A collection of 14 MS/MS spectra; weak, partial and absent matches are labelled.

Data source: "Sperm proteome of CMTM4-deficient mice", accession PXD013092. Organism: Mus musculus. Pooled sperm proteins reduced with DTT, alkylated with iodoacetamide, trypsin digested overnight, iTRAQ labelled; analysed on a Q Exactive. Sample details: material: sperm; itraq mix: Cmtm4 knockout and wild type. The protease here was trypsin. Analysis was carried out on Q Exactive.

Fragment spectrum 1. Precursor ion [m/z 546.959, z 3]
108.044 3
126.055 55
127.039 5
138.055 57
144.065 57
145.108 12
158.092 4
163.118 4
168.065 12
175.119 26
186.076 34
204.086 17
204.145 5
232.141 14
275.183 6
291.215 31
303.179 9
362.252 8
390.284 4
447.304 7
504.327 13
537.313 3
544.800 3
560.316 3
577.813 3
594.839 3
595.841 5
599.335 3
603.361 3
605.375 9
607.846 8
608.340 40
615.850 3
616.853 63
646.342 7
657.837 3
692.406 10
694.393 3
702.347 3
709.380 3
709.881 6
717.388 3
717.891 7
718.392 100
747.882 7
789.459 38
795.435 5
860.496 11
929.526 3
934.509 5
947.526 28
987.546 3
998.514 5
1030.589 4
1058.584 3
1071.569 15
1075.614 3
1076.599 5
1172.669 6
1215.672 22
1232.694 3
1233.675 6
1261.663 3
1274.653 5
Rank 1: (+144.10)-HRTTLSFAR + O-linked sugar of composition HexNAc2 (+406.159 Da) (site open)
Certainty: 0.90
Could also be: none
Precursor neutral mass: 1637.855 Da
Peak annotations: 138.055 (HexNAc fragment), 144.065 (HexNAc fragment), 145.108 (whole tag), 158.092 (y1-NH3), 168.065 (HexNAc-2H2O), 175.119 (y1), 186.076 (HexNAc-H2O), 204.086 (HexNAc), 616.853 (Y0^2+), 694.393 (y6), 718.392 (Y1^2+), 795.435 (y7), 934.509 (y8-NH3), 987.546 (b7), 1030.589 (a8), 1058.584 (b8), 1232.694 (Y0)

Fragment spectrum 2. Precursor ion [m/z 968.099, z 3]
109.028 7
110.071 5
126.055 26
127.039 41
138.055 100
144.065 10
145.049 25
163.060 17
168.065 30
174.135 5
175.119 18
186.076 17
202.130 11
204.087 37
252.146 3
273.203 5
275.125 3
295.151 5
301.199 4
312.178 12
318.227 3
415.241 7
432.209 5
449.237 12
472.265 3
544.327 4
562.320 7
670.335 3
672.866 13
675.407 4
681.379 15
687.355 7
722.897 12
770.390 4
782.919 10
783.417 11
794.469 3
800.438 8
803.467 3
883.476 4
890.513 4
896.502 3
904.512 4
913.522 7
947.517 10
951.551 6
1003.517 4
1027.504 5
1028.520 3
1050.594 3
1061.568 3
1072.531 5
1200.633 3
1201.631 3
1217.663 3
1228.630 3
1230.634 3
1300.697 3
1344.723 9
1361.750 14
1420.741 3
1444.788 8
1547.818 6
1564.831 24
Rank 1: (+144.10)-GVN(+1540.53)GSQLLHHR
Certainty: 0.90
Could also be: none
Monoisotopic mass: 2901.2731 Da | Bonds covered: 10 of 10 | Organism: Mus musculus | Precursor neutral mass: 2901.275 Da | Order not fixed by the main ion series: none
Peak annotations: 110.071 (imm H), 138.055 (HexNAc fragment), 144.065 (HexNAc fragment), 168.065 (HexNAc-2H2O), 174.135 (a1), 175.119 (y1), 186.076 (HexNAc-H2O), 202.130 (b1), 204.087 (HexNAc), 273.203 (a2), 275.125 (internal HH), 295.151 (y2-NH3), 301.199 (b2), 312.178 (y2), 415.241 (b3), 432.209 (y3-NH3), 449.237 (y3), 472.265 (b4), 562.320 (y4), 670.335 (b6-NH3), 675.407 (y5), 681.379 (Y0^2+), 687.355 (b6), 782.919 (Y1^2+), 783.417 (b7-NH3), 800.438 (b7), 803.467 (y6), 896.502 (b8-NH3), 913.522 (b8), 947.517 (y8), 1050.594 (b9), 1061.568 (y9), 1361.750 (Y0), 1564.831 (Y1)

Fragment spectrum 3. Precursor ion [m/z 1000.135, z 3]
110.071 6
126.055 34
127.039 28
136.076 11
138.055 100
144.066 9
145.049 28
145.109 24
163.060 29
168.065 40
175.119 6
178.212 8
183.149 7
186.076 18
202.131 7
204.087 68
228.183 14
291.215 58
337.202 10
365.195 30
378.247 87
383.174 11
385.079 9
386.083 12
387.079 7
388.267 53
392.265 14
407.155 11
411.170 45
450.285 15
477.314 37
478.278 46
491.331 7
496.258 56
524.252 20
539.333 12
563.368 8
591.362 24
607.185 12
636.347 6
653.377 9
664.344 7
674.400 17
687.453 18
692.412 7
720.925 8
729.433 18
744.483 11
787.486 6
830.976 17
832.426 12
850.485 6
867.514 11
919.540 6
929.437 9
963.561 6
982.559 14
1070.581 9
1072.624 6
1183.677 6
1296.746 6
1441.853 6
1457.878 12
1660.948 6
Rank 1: (+144.10)-GYLLTLN(+1540.53)FTK(+144.10)
Certainty: 0.90
Could also be: none
Monoisotopic mass: 2997.3819 Da | Bonds covered: 9 of 9 | Organism: Mus musculus | Precursor neutral mass: 2997.383 Da | Order not fixed by the main ion series: none
Peak annotations: 136.076 (imm Y), 138.055 (HexNAc fragment), 144.066 (HexNAc fragment), 145.109 (whole tag), 168.065 (HexNAc-2H2O), 186.076 (HexNAc-H2O), 202.131 (b1), 204.087 (HexNAc), 291.215 (y1), 337.202 (a2), 365.195 (b2), 392.265 (y2), 450.285 (a3), 478.278 (b3), 539.333 (y3), 563.368 (a4), 591.362 (b4), 636.347 (y4-NH3), 653.377 (y4), 674.400 (b5-H2O), 692.412 (b5), 729.433 (Y0^2+), 787.486 (b6-H2O), 830.976 (Y1^2+), 850.485 (y6-NH3), 867.514 (y6), 919.540 (b7), 963.561 (y7-NH3), 1457.878 (Y0), 1660.948 (Y1)

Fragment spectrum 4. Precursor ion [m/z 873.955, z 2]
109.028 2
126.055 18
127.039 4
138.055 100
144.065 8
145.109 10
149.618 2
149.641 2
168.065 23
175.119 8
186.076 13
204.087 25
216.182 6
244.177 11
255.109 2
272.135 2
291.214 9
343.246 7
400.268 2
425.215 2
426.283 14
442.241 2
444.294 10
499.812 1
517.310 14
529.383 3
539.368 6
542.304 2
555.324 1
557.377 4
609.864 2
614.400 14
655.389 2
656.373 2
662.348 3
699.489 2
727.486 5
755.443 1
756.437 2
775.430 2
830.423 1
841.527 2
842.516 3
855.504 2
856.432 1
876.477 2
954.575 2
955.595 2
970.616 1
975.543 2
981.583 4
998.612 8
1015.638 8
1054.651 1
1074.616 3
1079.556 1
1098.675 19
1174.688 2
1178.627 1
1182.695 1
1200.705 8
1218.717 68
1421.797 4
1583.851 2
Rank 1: (+144.10)-VVTLGLN(+730.26)R selected as M+1
Certainty: 0.90
Could also be: none
Monoisotopic mass: 1744.8952 Da | Bonds covered: 7 of 7 | Organism: Mus musculus | Precursor neutral mass: 1745.895 Da (M+1 peak) | Order not fixed by the main ion series: none
Peak annotations: 138.055 (HexNAc fragment), 144.065 (HexNAc fragment), 145.109 (whole tag), 168.065 (HexNAc-2H2O), 175.119 (y1), 186.076 (HexNAc-H2O), 204.087 (HexNAc), 216.182 (a1), 244.177 (b1), 272.135 (y2-NH3), 343.246 (b2), 426.283 (b3-H2O), 442.241 (y4-NH3), 444.294 (b3), 529.383 (a4), 539.368 (b4-H2O), 555.324 (y5-NH3), 557.377 (b4), 609.864 (Y1^2+), 614.400 (b5), 655.389 (y6-H2O), 656.373 (y6-NH3), 699.489 (a6), 727.486 (b6), 755.443 (y7-NH3), 841.527 (b7), 1015.638 (Y0), 1218.717 (Y1), 1421.797 (Y2), 1583.851 (Y3)

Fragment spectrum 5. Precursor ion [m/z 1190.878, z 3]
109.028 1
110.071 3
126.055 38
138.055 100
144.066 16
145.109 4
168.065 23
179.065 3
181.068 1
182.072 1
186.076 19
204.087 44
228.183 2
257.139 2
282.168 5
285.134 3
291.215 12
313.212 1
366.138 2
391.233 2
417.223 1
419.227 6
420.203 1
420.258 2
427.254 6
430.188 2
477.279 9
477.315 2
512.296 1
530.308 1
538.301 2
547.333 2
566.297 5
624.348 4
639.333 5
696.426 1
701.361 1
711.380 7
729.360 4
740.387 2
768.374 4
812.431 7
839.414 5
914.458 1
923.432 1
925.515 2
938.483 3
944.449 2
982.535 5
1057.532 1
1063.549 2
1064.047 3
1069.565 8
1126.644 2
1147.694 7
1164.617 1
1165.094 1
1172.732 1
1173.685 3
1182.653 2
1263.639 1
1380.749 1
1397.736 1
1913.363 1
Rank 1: (+144.10)-HHFYTNISGLTSFGEK(+144.10) plus an N-glycan near 1445 Da; its composition is open
Certainty: 0.90
Could also be: none
Precursor neutral mass: 3569.612 Da
Peak annotations: 110.071 (imm H), 138.055 (HexNAc fragment), 144.066 (HexNAc fragment), 145.109 (whole tag), 168.065 (HexNAc-2H2O), 186.076 (HexNAc-H2O), 204.087 (HexNAc), 257.139 (internal HF-CO), 282.168 (b1), 285.134 (internal HF), 291.215 (y1), 366.138 (HexHexNAc), 391.233 (a2), 419.227 (b2), 420.258 (y2), 477.279 (y3), 538.301 (a3), 566.297 (b3), 624.348 (y4), 701.361 (a4), 711.380 (y5), 729.360 (b4), 812.431 (y6), 914.458 (y15-NH3^2+), 925.515 (y7), 944.449 (b6), 982.535 (y8), 1057.532 (b7), 1063.549 (Y0^2+), 1064.047 (Y0^2+ isotope), 1069.565 (y9), 1165.094 (Y1^2+), 1182.653 (y10), 1397.736 (y12)

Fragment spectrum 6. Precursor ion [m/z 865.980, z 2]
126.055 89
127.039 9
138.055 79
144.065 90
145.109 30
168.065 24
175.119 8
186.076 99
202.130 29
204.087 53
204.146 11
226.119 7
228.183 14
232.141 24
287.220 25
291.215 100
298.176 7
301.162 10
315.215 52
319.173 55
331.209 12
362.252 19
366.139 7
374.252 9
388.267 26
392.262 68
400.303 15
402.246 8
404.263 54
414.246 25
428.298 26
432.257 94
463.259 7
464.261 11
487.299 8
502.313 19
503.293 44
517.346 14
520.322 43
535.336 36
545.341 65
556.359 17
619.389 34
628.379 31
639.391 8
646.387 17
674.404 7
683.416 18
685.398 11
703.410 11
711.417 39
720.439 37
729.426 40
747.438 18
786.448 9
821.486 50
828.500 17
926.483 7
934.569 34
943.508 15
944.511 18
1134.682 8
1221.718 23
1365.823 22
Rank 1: (+144.10)-SSILTTVQTK(+144.10) + O-linked sugar of composition HexNAc1Hex1 (+365.132 Da) (site open)
Certainty: 0.90
Could also be: none
Precursor neutral mass: 1729.945 Da
Peak annotations: 138.055 (HexNAc fragment), 144.065 (HexNAc fragment), 145.109 (whole tag), 168.065 (HexNAc-2H2O), 186.076 (HexNAc-H2O), 204.087 (HexNAc), 204.146 (a1), 232.141 (b1), 291.215 (y1), 301.162 (b2-H2O), 319.173 (b2), 366.139 (HexHexNAc), 374.252 (y2-H2O), 392.262 (y2), 404.263 (a3), 414.246 (b3-H2O), 432.257 (b3), 502.313 (y3-H2O), 503.293 (y3-NH3), 517.346 (a4), 520.322 (y3), 545.341 (b4), 619.389 (y4), 628.379 (b5-H2O), 646.387 (b5), 683.416 (Y0^2+), 703.410 (y5-NH3), 720.439 (y5), 729.426 (b6-H2O), 747.438 (b6), 821.486 (y6), 828.500 (b7-H2O), 934.569 (y7), 1134.682 (y9), 1365.823 (Y0)

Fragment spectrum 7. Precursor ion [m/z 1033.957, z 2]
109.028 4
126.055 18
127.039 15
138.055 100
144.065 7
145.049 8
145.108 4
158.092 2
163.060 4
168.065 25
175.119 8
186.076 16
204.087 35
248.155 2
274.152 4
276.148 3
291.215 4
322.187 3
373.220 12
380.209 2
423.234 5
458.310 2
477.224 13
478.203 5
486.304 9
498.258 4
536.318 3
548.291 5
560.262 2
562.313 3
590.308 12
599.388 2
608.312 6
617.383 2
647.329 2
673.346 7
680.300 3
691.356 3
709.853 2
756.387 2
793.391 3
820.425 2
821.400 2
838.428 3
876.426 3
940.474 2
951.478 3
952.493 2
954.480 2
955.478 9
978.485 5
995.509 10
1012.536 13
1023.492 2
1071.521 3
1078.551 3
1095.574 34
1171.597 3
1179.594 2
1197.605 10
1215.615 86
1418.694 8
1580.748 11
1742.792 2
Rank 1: (+144.10)-MSN(+1054.37)ITFR
Certainty: 0.90
Could also be: none
Monoisotopic mass: 2065.8994 Da | Bonds covered: 5 of 6 | Organism: Mus musculus | Precursor neutral mass: 2065.899 Da | Order not fixed by the main ion series: S2-N3
Peak annotations: 138.055 (HexNAc fragment), 144.065 (HexNAc fragment), 145.108 (whole tag), 158.092 (y1-NH3), 168.065 (HexNAc-2H2O), 175.119 (y1), 186.076 (HexNAc-H2O), 204.087 (HexNAc), 248.155 (a1), 276.148 (b1), 322.187 (y2), 423.234 (y3), 477.224 (b3), 536.318 (y4), 562.313 (a4), 590.308 (b4), 608.312 (Y1^2+), 673.346 (b5-H2O), 691.356 (b5), 709.853 (Y2^2+), 821.400 (b6-NH3), 838.428 (b6), 1012.536 (Y0), 1215.615 (Y1), 1418.694 (Y2), 1580.748 (Y3), 1742.792 (Y4)

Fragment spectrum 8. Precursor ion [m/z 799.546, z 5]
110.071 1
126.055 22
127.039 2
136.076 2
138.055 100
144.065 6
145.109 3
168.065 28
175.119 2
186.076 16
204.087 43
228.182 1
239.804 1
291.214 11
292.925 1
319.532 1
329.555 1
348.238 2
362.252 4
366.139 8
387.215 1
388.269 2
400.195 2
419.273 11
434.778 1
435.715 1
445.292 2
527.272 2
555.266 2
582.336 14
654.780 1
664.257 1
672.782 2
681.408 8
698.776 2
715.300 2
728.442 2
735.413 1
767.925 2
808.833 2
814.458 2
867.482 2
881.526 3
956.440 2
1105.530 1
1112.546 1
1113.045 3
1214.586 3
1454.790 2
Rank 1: (+144.10)-DGTHC(+57.02)LQC(+57.02)NNSLVYGAK(+144.10) carrying about 1769 Da of N-glycan of unsettled composition
Certainty: 0.90
Could also be: none
Precursor neutral mass: 3992.694 Da
Peak annotations: 110.071 (imm H), 136.076 (imm Y), 138.055 (HexNAc fragment), 144.065 (HexNAc fragment), 145.109 (whole tag), 168.065 (HexNAc-2H2O), 186.076 (HexNAc-H2O), 204.087 (HexNAc), 291.214 (y1), 362.252 (y2), 366.139 (HexHexNAc), 400.195 (b3-H2O), 419.273 (y3), 527.272 (a4), 555.266 (b4), 582.336 (y4), 664.257 (b10-NH3^2+), 672.782 (b10^2+), 681.408 (y5), 715.300 (b5), 881.526 (y7), 956.440 (b7), 1113.045 (Y0^2+), 1214.586 (Y1^2+)

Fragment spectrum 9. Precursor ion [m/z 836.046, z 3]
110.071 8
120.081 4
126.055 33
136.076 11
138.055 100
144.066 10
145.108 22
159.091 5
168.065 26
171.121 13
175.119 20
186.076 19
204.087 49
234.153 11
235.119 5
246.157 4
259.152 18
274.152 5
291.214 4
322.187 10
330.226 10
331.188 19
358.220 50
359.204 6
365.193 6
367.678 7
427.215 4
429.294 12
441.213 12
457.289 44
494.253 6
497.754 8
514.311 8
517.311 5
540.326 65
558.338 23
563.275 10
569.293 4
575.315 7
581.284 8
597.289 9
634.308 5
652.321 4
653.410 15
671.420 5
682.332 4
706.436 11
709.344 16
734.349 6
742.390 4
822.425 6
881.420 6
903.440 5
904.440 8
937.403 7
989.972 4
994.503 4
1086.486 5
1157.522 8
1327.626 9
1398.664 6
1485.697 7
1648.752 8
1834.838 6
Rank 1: unknown
Precursor neutral mass: 2505.116 Da

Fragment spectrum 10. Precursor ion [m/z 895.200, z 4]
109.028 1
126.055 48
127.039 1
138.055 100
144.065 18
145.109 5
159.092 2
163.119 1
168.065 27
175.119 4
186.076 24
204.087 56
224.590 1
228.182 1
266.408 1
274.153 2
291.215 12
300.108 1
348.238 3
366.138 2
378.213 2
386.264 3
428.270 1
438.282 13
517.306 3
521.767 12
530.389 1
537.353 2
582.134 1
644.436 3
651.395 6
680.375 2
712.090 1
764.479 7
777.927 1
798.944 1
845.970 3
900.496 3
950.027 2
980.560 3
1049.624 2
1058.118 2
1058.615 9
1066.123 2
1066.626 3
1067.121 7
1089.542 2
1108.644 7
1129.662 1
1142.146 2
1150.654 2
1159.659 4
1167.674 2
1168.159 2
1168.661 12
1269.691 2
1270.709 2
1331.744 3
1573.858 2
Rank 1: (+144.10)-IK(+144.10)NGTHTLTDINVFK(+144.10), glycosylated (about 1445 Da of glycan, composition uncertain)
Certainty: 0.90
Could also be: none
Precursor neutral mass: 3576.771 Da
Peak annotations: 138.055 (HexNAc fragment), 144.065 (HexNAc fragment), 145.109 (whole tag), 168.065 (HexNAc-2H2O), 186.076 (HexNAc-H2O), 204.087 (HexNAc), 291.215 (y1), 366.138 (HexHexNAc), 438.282 (y2), 530.389 (b2), 537.353 (y3), 644.436 (b3), 651.395 (y4), 764.479 (y5), 798.944 (b12^2+), 980.560 (y7), 1067.121 (Y0^2+), 1168.661 (Y1^2+), 1331.744 (y10)

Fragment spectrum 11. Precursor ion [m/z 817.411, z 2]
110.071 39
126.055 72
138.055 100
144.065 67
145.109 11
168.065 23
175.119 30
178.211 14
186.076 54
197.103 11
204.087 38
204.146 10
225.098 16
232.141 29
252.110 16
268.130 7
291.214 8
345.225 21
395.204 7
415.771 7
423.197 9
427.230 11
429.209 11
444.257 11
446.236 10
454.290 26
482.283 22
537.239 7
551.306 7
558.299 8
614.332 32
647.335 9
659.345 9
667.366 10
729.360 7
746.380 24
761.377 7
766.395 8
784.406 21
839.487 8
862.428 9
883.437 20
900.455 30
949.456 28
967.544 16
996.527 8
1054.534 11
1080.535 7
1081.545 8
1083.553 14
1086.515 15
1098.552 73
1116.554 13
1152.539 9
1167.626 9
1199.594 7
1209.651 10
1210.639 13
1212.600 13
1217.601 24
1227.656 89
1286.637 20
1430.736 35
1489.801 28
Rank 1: (+144.10)-SLHSTNPTAR with O-linked sugar of composition HexNAc2 (+406.159 Da) (unlocalised)
Certainty: 0.90
Could also be: none
Precursor neutral mass: 1632.807 Da
Peak annotations: 110.071 (imm H), 138.055 (HexNAc fragment), 144.065 (HexNAc fragment), 145.109 (whole tag), 168.065 (HexNAc-2H2O), 175.119 (y1), 186.076 (HexNAc-H2O), 197.103 (internal HS-CO), 204.087 (HexNAc), 204.146 (a1), 225.098 (internal HS), 232.141 (b1), 345.225 (b2), 427.230 (y4-NH3), 444.257 (y4), 454.290 (a3), 482.283 (b3), 551.306 (b4-H2O), 558.299 (y5), 614.332 (Y0^2+), 659.345 (y6), 746.380 (y7), 766.395 (b6-H2O), 784.406 (b6), 883.437 (y8), 996.527 (y9), 1227.656 (Y0), 1430.736 (Y1)

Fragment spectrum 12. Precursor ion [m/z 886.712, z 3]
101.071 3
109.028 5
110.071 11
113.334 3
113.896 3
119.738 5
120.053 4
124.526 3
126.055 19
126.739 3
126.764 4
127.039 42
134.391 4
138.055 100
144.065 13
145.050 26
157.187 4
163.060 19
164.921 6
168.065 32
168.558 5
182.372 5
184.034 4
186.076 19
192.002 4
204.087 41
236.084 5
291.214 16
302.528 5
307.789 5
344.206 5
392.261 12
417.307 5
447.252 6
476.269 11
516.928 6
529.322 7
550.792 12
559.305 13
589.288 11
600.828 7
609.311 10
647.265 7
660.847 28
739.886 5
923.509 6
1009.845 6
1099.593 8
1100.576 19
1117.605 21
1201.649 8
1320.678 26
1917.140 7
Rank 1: (+144.10)-AAGMN(+1540.53)HTK(+144.10)
Certainty: 0.90
Could also be: none
Monoisotopic mass: 2657.1239 Da | Bonds covered: 4 of 7 | Organism: Mus musculus | Precursor neutral mass: 2657.114 Da | Order not fixed by the main ion series: A1-G3, M4-N5
Peak annotations: 110.071 (imm H), 138.055 (HexNAc fragment), 144.065 (HexNAc fragment), 168.065 (HexNAc-2H2O), 186.076 (HexNAc-H2O), 204.087 (HexNAc), 291.214 (y1), 344.206 (b3), 392.261 (y2), 529.322 (y3), 559.305 (Y0^2+), 589.288 (b5), 660.847 (Y1^2+), 1117.605 (Y0), 1320.678 (Y1)

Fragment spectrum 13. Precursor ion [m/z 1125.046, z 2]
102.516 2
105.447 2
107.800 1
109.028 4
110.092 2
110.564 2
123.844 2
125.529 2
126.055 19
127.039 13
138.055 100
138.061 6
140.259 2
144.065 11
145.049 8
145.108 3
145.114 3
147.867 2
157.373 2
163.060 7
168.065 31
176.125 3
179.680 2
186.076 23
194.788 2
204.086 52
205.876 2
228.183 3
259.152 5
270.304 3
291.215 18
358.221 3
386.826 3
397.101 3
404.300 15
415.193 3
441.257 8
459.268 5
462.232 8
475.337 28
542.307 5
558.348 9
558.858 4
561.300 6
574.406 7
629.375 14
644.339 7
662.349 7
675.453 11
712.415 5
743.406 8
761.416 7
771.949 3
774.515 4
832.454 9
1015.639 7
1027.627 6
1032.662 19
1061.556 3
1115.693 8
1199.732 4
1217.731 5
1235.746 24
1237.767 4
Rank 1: (+144.10)-N(+1216.42)VTVALK(+144.10)
Certainty: 0.90
Could also be: none
Monoisotopic mass: 2248.0811 Da | Bonds covered: 6 of 6 | Organism: Mus musculus | Precursor neutral mass: 2248.077 Da | Order not fixed by the main ion series: none
Peak annotations: 138.055 (HexNAc fragment), 144.065 (HexNAc fragment), 145.108 (whole tag), 168.065 (HexNAc-2H2O), 186.076 (HexNAc-H2O), 204.086 (HexNAc), 259.152 (b1), 291.215 (y1), 358.221 (b2), 404.300 (y2), 441.257 (b3-H2O), 459.268 (b3), 475.337 (y3), 574.406 (y4), 629.375 (b5), 675.453 (y5), 774.515 (y6), 1032.662 (Y0), 1235.746 (Y1)

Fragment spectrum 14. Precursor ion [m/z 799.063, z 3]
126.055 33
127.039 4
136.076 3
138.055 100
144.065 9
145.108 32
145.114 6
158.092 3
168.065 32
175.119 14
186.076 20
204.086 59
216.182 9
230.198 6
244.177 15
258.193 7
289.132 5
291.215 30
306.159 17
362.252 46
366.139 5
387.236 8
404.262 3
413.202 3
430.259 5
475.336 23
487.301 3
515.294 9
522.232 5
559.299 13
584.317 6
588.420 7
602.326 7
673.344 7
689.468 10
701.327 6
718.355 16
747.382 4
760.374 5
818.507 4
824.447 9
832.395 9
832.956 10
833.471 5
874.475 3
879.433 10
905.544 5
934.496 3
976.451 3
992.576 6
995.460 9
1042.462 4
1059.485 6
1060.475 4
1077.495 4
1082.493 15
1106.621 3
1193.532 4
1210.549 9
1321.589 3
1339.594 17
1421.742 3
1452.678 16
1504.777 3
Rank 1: (+144.10)-VWEN(+730.26)SSETLIAK(+144.10)
Certainty: 0.90
Could also be: none
Monoisotopic mass: 2394.1669 Da | Bonds covered: 11 of 11 | Organism: Mus musculus | Precursor neutral mass: 2394.167 Da | Order not fixed by the main ion series: none
Peak annotations: 138.055 (HexNAc fragment), 144.065 (HexNAc fragment), 145.108 (whole tag), 168.065 (HexNAc-2H2O), 186.076 (HexNAc-H2O), 204.086 (HexNAc), 216.182 (a1), 244.177 (b1), 291.215 (y1), 362.252 (y2), 366.139 (HexHexNAc), 430.259 (b2), 475.336 (y3), 559.299 (b3), 588.420 (y4), 673.344 (b4), 689.468 (y5), 760.374 (b5), 818.507 (y6), 832.956 (Y0^2+), 905.544 (y7), 934.496 (Y1^2+), 976.451 (b7), 992.576 (y8), 1059.485 (b8-H2O), 1060.475 (b8-NH3), 1077.495 (b8), 1106.621 (y9), 1421.742 (y11)